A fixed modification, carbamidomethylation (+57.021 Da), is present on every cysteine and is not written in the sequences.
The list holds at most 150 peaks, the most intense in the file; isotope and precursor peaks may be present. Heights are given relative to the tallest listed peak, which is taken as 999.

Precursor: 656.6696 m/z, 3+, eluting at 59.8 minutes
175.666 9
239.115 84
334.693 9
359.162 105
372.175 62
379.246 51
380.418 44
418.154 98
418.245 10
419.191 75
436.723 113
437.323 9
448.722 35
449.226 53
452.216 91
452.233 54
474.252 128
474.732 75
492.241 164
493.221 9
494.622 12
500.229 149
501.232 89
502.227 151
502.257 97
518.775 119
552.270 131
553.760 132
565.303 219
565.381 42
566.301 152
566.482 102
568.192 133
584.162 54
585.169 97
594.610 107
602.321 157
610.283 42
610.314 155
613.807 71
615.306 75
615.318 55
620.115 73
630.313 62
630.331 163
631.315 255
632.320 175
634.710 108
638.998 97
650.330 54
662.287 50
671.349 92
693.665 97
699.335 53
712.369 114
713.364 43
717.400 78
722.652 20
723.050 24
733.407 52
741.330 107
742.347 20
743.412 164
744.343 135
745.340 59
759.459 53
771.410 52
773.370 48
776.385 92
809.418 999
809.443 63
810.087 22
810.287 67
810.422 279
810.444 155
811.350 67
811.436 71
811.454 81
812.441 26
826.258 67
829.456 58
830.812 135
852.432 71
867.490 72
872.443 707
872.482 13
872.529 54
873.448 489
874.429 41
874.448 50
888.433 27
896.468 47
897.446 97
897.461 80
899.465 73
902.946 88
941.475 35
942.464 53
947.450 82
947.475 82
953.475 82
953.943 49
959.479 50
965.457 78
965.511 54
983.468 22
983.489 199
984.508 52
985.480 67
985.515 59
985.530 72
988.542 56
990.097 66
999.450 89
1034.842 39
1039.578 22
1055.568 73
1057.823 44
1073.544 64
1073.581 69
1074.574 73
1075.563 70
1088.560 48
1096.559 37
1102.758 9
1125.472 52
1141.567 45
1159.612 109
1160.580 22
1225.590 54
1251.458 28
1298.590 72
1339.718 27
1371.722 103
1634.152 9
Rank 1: KPEQFLEISSPFLNYR
ID confidence: high
Mods: none
Chemical formula: C92H138N22O26
Theoretical neutral mass: 1967.0153 Da
Mass error: -14.4 ppm
Bond coverage: 10 of 15
Order taken from the database: K1-F5, N14-Y15
Peak identities: [(452.23, "y3"), (565.30, "y4"), (712.37, "y5"), (809.44, "y6"), (896.47, "y7"), (983.49, "y8"), (630.33, "b5"), (743.41, "b6"), (872.44, "b7"), (436.72, "b7 2+"), (985.53, "b8"), (1159.61, "b10"), (897.46, "b15 2+"), (1141.57, "b10-H2O"), (419.19, "internal SSPF"), (615.32, "internal PEQFL"), (873.45, "b7 isotope"), (874.45, "b7 2nd isotope")]

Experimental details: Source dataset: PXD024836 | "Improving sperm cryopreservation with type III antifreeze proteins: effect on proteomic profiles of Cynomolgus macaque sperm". Conditions of this sample: organism: Macaca fascicularis; material: sperm. Cleavage enzyme: trypsin. The peptides were measured on timsTOF Pro.